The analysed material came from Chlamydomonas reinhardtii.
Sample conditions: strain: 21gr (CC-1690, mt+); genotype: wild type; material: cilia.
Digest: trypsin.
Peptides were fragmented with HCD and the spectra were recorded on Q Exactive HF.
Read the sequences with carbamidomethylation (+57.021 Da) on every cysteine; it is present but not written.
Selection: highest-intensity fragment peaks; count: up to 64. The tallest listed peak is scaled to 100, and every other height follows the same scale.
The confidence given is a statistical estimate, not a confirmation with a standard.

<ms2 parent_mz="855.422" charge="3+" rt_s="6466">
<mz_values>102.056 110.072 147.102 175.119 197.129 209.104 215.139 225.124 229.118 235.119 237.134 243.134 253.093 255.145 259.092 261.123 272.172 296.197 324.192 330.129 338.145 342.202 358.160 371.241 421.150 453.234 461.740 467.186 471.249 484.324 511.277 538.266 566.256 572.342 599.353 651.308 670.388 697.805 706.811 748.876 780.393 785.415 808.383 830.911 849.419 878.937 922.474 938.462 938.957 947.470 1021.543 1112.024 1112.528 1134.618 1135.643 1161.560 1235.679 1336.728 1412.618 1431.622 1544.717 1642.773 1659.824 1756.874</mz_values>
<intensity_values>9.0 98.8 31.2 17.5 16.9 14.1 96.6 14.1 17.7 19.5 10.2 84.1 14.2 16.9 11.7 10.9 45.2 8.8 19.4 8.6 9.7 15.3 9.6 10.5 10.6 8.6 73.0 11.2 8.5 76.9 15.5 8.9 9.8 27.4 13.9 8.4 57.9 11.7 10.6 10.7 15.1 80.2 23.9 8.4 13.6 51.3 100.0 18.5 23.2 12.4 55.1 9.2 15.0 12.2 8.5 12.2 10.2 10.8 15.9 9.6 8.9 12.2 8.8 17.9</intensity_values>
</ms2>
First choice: ELVEEAHPYCTTIVHDADLVPR - confident
PTMs: only the fixed ones | Elemental formula: C112H174N30O37S | Theoretical neutral mass: 2563.2377 Da | Protein's organism: Chlamydomonas reinhardtii | Observed mass: 2563.244 Da
Peak identities: [(175.119, "y1"), (272.172, "y2"), (371.241, "y3"), (484.324, "y4"), (599.353, "y5"), (670.388, "y6"), (785.415, "y7"), (922.474, "y8"), (461.740, "y8^2"), (1021.543, "y9"), (511.277, "y9^2"), (1134.618, "y10"), (1235.679, "y11"), (1336.728, "y12"), (748.876, "y13^2"), (1659.824, "y14"), (1756.874, "y15"), (878.937, "y15^2"), (947.470, "y16^2"), (1112.024, "y19^2"), (1161.560, "y20^2"), (243.134, "b2"), (342.202, "b3"), (471.249, "b4"), (808.383, "b7"), (1642.773, "b14"), (255.145, "y2-NH3"), (938.462, "y16-H2O^2"), (938.957, "y16-NH3^2"), (225.124, "b2-H2O"), (324.192, "b3-H2O"), (453.234, "b4-H2O"), (1412.618, "b12-H2O"), (706.811, "b12-H2O^2"), (102.056, "a1"), (215.139, "a2"), (780.393, "a7"), (849.419, "parent-H2O^3"), (197.129, "internal-VP"), (209.104, "internal-AH"), (229.118, "internal-VE"), (235.119, "internal-HP"), (237.134, "internal-VH"), (253.093, "internal-HD"), (259.092, "internal-EE"), (261.123, "internal-PY"), (330.129, "internal-EEA"), (338.145, "internal-EAH"), (358.160, "internal-VEE"), (467.186, "internal-EEAH"), (110.072, "immonium H"), (1112.528, "y19^2 iso1")]